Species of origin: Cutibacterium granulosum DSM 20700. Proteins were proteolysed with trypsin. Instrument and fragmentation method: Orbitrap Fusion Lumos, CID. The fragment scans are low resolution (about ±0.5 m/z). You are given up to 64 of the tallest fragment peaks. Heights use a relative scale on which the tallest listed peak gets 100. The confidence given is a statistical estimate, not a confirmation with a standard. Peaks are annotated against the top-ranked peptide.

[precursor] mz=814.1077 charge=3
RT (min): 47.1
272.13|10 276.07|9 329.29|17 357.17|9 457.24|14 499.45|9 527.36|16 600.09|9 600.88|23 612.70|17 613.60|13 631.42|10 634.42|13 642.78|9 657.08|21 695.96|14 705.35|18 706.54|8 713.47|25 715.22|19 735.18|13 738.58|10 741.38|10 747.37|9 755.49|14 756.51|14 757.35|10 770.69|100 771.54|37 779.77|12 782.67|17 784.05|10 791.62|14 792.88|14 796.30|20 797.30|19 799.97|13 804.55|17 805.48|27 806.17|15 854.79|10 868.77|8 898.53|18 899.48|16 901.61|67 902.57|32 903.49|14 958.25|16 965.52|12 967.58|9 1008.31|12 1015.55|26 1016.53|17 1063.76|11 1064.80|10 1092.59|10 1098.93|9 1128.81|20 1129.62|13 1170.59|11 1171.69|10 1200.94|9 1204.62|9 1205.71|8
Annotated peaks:
ion	m/z
y6	634.42
y7	705.35
y8	804.55
y9	901.61
y10	1015.55
y11	1128.81
y14^2+	738.58
y20^2+	1063.76
b5	527.36
b9	965.52
b12^2+	657.08
b13^2+	713.47
b14^2+	770.69
b16^2+	868.77
y7 M+1	706.54
y9 M+1	902.57
y10 M+1	1016.53
y11 M+1	1129.62
Putative IDs:
1. KADLVYTSSPHLLNPVAGM(+15.99)IAAR, probability 99%
Modifications: oxidation on M19
Precursor mass error: +2.8 ppm
Intensity explained: 41%
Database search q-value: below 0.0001
From protein: Glycosyltransferase, group 1 family protein (H641_03727, U1GGB8)
Position in protein: 502-524
Taxon: Cutibacterium granulosum
Observed mass: 2439.301 Da
Order taken from the database: K1-D3, L4-V5, Y6-S9, P10-L12, G18-R23